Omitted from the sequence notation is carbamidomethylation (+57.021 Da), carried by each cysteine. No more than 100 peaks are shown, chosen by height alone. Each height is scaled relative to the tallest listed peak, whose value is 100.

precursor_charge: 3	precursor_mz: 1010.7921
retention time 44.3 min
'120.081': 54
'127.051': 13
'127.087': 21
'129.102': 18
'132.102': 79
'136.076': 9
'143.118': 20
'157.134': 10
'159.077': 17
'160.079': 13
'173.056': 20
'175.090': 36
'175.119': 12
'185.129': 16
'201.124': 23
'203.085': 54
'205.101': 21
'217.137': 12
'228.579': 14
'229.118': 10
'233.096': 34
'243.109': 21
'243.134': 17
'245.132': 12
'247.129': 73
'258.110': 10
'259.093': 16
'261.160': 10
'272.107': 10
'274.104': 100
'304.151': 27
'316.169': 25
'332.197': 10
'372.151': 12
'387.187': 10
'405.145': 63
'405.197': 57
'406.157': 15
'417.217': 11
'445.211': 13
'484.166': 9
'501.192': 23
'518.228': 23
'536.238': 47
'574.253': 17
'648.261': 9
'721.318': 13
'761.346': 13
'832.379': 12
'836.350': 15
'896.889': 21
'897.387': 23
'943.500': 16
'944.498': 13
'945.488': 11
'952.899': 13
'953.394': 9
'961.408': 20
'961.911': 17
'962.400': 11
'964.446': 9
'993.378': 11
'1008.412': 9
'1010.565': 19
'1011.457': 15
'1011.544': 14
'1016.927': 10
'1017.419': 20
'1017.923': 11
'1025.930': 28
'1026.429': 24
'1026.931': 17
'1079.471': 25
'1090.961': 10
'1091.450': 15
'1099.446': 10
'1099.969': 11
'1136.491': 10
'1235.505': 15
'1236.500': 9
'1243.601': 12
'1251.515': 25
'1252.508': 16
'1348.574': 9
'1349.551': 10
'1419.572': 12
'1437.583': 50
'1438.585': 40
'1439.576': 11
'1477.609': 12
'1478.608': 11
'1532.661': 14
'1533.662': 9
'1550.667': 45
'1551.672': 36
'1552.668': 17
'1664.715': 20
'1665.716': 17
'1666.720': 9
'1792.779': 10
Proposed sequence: AMIEEFDKDGDGEINQEEFIAIMTGDI, confident
Formula: C130H200N30O49S2; Monoisotopic mass: 3029.3522 Da; Precursor mass error: +0.8 ppm; Intensity explained: 79%; Protein's organism: Homo sapiens; Neutral mass: 3029.354 Da
Marked peaks:
TGD internal 274.104
y1 132.102
y2 247.129
MTGD internal 405.145
y4 405.197
imm F 120.081
b2 203.085
b13 1437.583
y5 536.238
b14 1550.667
b13 isotope 1438.585
b14 isotope 1551.672
a2 175.090
MT internal 233.096
b18++ 1025.930
y3 304.151
b3 316.169
b9 1079.471
b11 1251.515
b18++ isotope 1026.429
NQEE internal 501.192
y5-H2O 518.228
b16++ isotope 897.387
NQ internal 243.109
b16++ 896.889
MT-CO internal 205.101
b18-NH3++ 1017.419
b15 1664.715
DG internal 173.056
b17++ 961.408
b18++ 2nd isotope 1026.931
TG internal 159.077
b17++ isotope 961.911
b14 2nd isotope 1552.668
b5 574.253
b15 isotope 1665.716
IE internal 243.134
b11 isotope 1252.508
IA internal 185.129
EE internal 259.093
b7 836.350
EEF internal 406.157
b14-H2O 1532.661
b6 721.318
b4 445.211
b17-NH3++ 952.899
NQE internal 372.151
MI internal 245.132
MI-CO internal 217.137
b13-H2O 1419.572
a4 417.217
b18-NH3++ isotope 1017.923
b13 2nd isotope 1439.576
IA-CO internal 157.134
b10 1136.491
b19-NH3++ 1090.961
FIA internal 332.197
QE internal 258.110
b16 1792.779
FI internal 261.160
b18-H2O++ 1016.927
y2-H2O 229.118
y4-H2O 387.187
b15 2nd isotope 1666.720
b17-NH3++ isotope 953.394
b8 964.446
b14-H2O isotope 1533.662

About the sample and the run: The sample derives from Homo sapiens. Proteolysis: trypsin. Instrument used: Orbitrap Exploris 480. Fragmentation used: HCD.